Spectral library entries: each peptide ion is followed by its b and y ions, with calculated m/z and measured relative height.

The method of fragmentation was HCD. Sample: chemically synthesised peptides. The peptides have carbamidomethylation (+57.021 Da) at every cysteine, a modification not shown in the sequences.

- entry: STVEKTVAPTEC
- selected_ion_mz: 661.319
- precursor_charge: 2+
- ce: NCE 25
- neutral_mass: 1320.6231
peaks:
[179.05,49] = y1
[189.09,9] = b2
[308.09,17] = y2
[409.14,6] = y3
[417.20,17] = b4
[506.19,100] = y4
[545.29,6] = b5
[567.28,6] = y10++
[577.23,23] = y5
[646.34,11] = b6
[745.41,23] = b7
[816.45,74] = b8
[905.44,6] = y8
[1014.55,11] = b10
[1034.48,9] = y9
[1133.55,6] = y10
[1143.59,23] = b11
//

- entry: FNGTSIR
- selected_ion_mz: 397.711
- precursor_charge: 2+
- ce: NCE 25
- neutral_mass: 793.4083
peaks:
[175.12,10] = y1
[262.12,20] = b2
[288.20,5] = y2
[319.14,2] = b3
[375.24,28] = y3
[476.28,9] = y4
[533.30,100] = y5
[647.35,51] = y6
//

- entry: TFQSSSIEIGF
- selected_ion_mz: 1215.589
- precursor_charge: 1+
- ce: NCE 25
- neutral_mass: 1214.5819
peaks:
[249.12,5] = b2
[336.19,7] = y3
[377.18,22] = b3
[464.21,14] = b4
[465.23,3] = y4
[551.25,13] = b5
[578.32,4] = y5
[638.28,22] = b6
[665.35,4] = y6
[751.36,28] = b7
[839.41,5] = y8
[880.40,100] = b8
[967.47,9] = y9
[993.49,58] = b9
[1050.51,22] = b10
//

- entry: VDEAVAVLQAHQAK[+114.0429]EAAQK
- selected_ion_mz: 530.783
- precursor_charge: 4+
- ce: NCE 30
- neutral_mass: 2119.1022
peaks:
[147.11,7] = y1
[215.10,23] = b2
[275.17,5] = y2
[344.15,9] = b3
[346.21,5] = y3
[415.18,25] = b4
[417.25,8] = y4
[430.24,2] = y7++
[479.59,9] = y12+++
[512.61,3] = y13+++
[514.25,10] = b5
[536.29,2] = y14+++
[546.29,9] = y5
[562.79,17] = y9++
[569.32,3] = y15+++
[585.29,24] = b6
[598.31,31] = y10++
[631.33,2] = b12++
[662.34,39] = y11++
[666.85,2] = b13++
[674.35,1] = y18+++
[684.36,7] = b7
[718.88,100] = y12++
[768.42,42] = y13++
[788.43,4] = y6
[803.94,72] = y14++
[853.47,19] = y15++
[859.46,7] = y7
[888.99,12] = y16++
[987.52,6] = y8
[1124.58,3] = y9
[1195.62,3] = y10
//

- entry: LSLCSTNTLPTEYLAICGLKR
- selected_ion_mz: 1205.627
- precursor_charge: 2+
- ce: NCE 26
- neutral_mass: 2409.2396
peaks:
[175.12,4] = y1
[633.35,12] = y5
[746.43,4] = y6
[817.47,8] = y7
[877.41,4] = b8
[930.56,8] = y8
[990.49,8] = b9
[1049.03,8] = y18++
[1093.62,8] = y9
[1105.57,8] = y19++
[1420.76,100] = y12
[1533.85,12] = y13
[1634.89,8] = y14
[1748.94,4] = y15
//

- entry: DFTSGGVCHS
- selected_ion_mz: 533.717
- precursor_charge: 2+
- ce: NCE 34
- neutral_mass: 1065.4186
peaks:
[106.05,21] = y1
[243.11,72] = y2
[263.10,100] = b2
[280.12,1] = y5++
[308.63,2] = y6++
[352.15,6] = y7++
[364.15,26] = b3
[402.67,6] = y8++
[403.14,65] = y3
[481.20,3] = b9++
[502.21,8] = y4
[559.23,26] = y5
[616.25,85] = y6
[703.28,89] = y7
[804.33,79] = y8
//

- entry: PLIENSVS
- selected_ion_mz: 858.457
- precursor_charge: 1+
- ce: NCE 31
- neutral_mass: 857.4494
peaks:
[211.14,100] = b2
[324.23,45] = b3
[453.27,57] = b4
[535.24,4] = y5
[567.31,19] = b5
[654.35,29] = b6
[753.41,10] = b7
//

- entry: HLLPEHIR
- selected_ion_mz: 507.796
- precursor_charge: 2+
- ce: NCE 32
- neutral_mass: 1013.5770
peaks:
[175.12,18] = y1
[251.15,80] = b2
[288.20,2] = y2
[326.18,5] = y5++
[364.23,13] = b3
[425.26,10] = y3
[554.30,2] = y4
[590.33,3] = b5
[651.36,86] = y5
[727.39,2] = b6
[764.44,100] = y6
[840.47,3] = b7
[877.53,39] = y7
//

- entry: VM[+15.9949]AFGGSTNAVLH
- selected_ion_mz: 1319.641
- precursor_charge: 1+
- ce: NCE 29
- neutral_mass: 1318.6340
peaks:
[156.08,43] = y1
[247.11,11] = b2
[269.16,46] = y2
[318.15,17] = b3
[368.23,25] = y3
[439.27,32] = y4
[465.22,16] = b4
[522.24,13] = b5
[553.31,43] = y5
[579.26,17] = b6
[654.36,45] = y6
[666.29,15] = b7
[741.39,20] = y7
[798.41,30] = y8
[855.43,55] = y9
[881.38,17] = b9
[952.42,100] = b10
[1002.50,39] = y10
[1051.49,67] = b11
[1073.54,49] = y11
[1164.57,31] = b12
//